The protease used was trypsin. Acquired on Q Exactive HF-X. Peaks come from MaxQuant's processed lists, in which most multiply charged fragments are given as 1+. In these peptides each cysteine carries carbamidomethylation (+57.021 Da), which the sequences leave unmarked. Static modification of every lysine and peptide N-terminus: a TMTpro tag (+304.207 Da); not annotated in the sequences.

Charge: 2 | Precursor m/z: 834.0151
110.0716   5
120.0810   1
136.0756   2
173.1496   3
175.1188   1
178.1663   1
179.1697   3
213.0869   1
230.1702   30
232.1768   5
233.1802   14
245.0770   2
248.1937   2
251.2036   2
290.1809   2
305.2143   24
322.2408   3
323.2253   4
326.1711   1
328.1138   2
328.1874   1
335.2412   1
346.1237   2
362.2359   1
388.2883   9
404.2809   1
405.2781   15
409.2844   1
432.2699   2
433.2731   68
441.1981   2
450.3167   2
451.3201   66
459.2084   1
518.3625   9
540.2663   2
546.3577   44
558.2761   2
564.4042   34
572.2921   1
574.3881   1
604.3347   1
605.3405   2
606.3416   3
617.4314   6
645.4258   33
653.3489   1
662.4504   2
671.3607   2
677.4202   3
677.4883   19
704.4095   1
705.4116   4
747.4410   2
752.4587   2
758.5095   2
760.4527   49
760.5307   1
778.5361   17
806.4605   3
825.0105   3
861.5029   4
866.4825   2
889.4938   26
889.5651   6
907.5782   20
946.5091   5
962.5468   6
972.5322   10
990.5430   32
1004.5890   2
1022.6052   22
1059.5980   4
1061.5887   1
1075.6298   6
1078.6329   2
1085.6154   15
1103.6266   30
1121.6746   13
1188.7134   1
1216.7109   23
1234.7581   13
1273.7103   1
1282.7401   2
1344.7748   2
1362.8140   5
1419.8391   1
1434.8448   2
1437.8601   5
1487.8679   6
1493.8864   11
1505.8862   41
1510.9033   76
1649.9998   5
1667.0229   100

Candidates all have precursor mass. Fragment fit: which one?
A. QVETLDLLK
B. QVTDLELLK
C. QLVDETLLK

It's C: QLVDETLLK.

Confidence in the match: high
Assigned peaks:
245.0770  int DE
305.2143  intact tag
328.1138  int DET-H2O
328.1874  int LVD
346.1237  int DET
405.2781  a1+
433.2731  b1+
451.3201  y1+
459.2084  int DETL
518.3625  a2+
546.3577  b2+
564.4042  y2+
617.4314  a3+
645.4258  b3+
677.4883  y3+
760.4527  b4+
760.5307  y4-H2O+
778.5361  y4+
825.0105  parent-H2O++
861.5029  a5+
889.4938  b5+
889.5651  y5-H2O+
907.5782  y5+
962.5468  a6+
972.5322  b6-H2O+
990.5430  b6+
1004.5890  y6-H2O+
1022.6052  y6+
1075.6298  a7+
1085.6154  b7-H2O+
1103.6266  b7+
1121.6746  y7+
1188.7134  a8+
1216.7109  b8+
1234.7581  y8+
1667.0229  parent+